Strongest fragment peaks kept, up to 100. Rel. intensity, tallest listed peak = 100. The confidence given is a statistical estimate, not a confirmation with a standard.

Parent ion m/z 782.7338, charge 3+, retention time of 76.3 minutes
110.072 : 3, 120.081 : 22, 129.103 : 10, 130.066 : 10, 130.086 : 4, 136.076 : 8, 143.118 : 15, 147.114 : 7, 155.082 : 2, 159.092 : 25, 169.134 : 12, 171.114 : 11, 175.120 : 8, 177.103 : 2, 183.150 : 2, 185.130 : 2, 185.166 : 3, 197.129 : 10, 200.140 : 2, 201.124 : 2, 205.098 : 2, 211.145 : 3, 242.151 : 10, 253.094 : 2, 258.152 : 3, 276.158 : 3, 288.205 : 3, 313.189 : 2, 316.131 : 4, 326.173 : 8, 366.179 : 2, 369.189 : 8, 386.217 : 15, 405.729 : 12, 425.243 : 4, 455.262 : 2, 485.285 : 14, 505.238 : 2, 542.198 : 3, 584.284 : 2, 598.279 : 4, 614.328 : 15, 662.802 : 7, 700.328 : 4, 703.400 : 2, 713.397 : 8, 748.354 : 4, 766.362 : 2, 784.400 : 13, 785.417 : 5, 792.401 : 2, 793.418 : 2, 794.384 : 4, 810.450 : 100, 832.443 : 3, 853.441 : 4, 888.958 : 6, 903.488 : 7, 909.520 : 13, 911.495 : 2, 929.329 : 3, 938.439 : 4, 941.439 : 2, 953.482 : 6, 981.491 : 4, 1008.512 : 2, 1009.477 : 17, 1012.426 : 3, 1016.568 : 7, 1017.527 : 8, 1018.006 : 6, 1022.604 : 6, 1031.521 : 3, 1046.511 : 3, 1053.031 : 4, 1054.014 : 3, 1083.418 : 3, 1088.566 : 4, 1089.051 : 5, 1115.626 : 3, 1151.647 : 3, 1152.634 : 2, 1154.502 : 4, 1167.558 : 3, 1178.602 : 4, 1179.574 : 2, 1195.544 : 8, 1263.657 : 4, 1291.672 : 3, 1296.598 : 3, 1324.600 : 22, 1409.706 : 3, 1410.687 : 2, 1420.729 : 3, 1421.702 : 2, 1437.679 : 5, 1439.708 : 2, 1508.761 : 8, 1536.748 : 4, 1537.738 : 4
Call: unassigned

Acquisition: Proteins were proteolysed with trypsin. The spectra were recorded with HCD fragmentation.